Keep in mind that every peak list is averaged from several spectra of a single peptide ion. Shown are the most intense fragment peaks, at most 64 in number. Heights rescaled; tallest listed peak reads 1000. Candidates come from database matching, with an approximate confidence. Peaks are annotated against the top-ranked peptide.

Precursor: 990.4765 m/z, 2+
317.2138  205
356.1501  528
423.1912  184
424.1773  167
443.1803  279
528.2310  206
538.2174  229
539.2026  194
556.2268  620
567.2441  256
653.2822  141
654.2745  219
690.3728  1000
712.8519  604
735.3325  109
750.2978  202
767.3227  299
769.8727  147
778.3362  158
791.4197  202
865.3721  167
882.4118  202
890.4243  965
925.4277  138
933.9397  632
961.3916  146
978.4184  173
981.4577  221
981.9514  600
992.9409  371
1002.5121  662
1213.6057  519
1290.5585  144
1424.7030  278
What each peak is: 690.3728 = y6+, 890.4243 = y17++, 1002.5121 = y9+, 933.9397 = y18++, 556.2268 = b6+, 712.8519 = y13++, 981.9514 = prec-NH3++, 356.1501 = internal PSGN, 1213.6057 = y11+, 767.3227 = b8+, 1424.7030 = y13+, 567.2441 = internal PSGNPN, 538.2174 = b6-H2O+, 981.4577 = prec-H2O++, 528.2310 = a6+, 317.2138 = y3+, 791.4197 = y7+, 750.2978 = b8-NH3+, 539.2026 = b6-NH3+, 423.1912 = internal NPNP, 978.4184 = b10+, 424.1773 = b5-H2O+, 769.8727 = y14++, 961.3916 = b10-NH3+, 1290.5585 = b13+, 653.2822 = b7+, 925.4277 = y18-NH3++
Proposed sequence: [Acetyl]-ASPSGNPNPNPNTPFEIGK
Chance of being right: 99%
Mods: acetylation on the N-terminus | Calculated mass: 1978.9385 Da | Bond coverage: 10 of 18

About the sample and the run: The biological material was derived from Zea mays. Frag. method: CID.